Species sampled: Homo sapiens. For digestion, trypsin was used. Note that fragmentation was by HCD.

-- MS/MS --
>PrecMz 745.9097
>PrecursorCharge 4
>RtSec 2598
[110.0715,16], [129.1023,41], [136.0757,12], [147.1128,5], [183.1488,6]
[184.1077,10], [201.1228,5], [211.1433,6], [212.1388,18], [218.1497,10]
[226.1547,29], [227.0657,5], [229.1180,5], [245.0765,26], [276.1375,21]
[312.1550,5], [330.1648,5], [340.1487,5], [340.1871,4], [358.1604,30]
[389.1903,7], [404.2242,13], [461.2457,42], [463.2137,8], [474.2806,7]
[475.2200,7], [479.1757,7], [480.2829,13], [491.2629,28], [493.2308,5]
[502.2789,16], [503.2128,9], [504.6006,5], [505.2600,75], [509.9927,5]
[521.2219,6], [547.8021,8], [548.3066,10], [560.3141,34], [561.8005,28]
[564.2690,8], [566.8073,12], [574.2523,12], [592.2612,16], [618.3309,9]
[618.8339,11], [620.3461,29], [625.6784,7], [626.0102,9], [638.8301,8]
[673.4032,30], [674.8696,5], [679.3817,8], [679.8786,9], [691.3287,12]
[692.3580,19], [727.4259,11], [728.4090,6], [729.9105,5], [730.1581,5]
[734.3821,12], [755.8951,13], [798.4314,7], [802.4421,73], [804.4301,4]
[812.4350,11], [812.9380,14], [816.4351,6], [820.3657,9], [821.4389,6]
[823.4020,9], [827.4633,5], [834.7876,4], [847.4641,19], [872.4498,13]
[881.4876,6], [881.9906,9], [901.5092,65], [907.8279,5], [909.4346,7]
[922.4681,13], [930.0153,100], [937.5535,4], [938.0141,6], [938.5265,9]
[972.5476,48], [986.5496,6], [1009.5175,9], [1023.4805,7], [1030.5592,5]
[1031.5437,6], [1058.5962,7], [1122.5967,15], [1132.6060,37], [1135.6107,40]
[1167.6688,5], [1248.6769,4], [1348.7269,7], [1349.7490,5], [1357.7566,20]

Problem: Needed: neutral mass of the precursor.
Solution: A neutral mass of 2979.610 Da follows from (m/z − 1.00728) × 4.

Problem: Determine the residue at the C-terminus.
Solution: Lysine (K)

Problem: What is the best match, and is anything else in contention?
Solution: M[+15.9949]KPELLSGHIPPGHIPKPIVMPDYVAK
How sure: 0.99

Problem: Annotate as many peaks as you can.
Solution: 147.11: y1+ | 218.15: y2+ | 480.28: y4+ | 692.36: y6+ | 823.40: y7+ | 922.47: y8+ | 1132.61: y10+ | 566.81: y10++ | 1357.76: y12+ | 679.38: y12++ | 881.49: y16++ | 930.02: y17++ | 620.35: y17+++ | 986.55: y18++ | 276.14: b2+ | 872.45: b8+ | 1009.52: b9+ | 505.26: b9++ | 1122.60: b10+ | 561.80: b10++ | 755.90: b14++ | 812.44: b15++ | 129.10: y1-H2O+ | 201.12: y2-NH3+ | 212.14: b2-CH4SO+ | 1058.60: b10-CH4SO+ | 729.91: p-CH4SO++++ | 340.19: PEL internal | 389.19: PPGH internal | 475.22: PDYV internal | 502.28: PPGHI internal | 110.07: H immonium | 136.08: Y immonium | 679.88: y12++ M+1 | 730.16: p-CH4SO++++ M+1 | 812.94: b15++ M+1 | 881.99: y16++ M+1

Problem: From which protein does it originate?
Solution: MARVEL domain-containing protein 2 (MARVELD2, Q8N4S9), residues 419 to 445.

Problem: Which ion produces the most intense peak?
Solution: The ion at m/z 930.0153 is y17++, corresponding to the last 17 residues (PPGHIPKPIVMPDYVAK), charge 2+.